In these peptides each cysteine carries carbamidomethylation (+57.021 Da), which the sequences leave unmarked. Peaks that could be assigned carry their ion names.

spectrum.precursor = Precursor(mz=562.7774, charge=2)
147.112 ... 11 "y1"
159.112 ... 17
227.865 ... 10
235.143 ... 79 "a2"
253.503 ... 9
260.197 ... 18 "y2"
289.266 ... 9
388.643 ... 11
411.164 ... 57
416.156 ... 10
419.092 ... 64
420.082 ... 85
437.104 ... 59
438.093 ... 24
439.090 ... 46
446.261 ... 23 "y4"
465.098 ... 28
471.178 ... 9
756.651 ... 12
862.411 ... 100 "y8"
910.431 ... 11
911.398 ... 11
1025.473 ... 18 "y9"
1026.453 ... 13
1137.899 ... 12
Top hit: VYDDSVGEIK (0.99)
Mods: none
Formula: C49H77N11O19
Theoretical neutral mass: 1123.5397 Da
Precursor error: +0.5 ppm
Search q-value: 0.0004
Taxon: Caenorhabditis elegans
Neutral mass: 1123.540 Da
Order not shown by the fragments: D3-V6, G7-E8

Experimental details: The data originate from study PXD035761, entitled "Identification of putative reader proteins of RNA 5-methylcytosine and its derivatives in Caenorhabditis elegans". Organism: Caenorhabditis elegans. The sample: material: whole worm lysate, RNA bait pulldown; time: gravid adult; medium: NGM plates with E. coli HB101. The digesting enzyme was trypsin. Note that the instrument was Q Exactive. These are deconvoluted peaks, so an ion of higher charge, the precursor included, can appear at its 1+ m/z.